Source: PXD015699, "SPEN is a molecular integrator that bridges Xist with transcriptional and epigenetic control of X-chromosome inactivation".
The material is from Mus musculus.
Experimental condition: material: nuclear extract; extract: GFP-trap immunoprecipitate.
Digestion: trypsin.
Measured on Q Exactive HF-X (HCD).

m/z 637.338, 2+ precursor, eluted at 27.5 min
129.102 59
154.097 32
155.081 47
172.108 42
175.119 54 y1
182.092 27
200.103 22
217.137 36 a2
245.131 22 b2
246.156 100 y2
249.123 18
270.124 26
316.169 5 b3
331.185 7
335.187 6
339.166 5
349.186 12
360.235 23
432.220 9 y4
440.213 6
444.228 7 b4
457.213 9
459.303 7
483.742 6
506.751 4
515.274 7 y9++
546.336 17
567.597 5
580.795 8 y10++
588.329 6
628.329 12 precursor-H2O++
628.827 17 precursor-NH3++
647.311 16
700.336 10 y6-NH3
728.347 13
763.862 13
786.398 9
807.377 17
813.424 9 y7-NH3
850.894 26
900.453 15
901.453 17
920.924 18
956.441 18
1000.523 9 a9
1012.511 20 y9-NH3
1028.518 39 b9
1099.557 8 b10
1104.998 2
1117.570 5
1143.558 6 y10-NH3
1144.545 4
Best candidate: IMAQIERGEAR 99%
Modifications: none
Calculated monoisotopic mass: 1272.6609 Da
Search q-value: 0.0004
Neutral mass: 1272.661 Da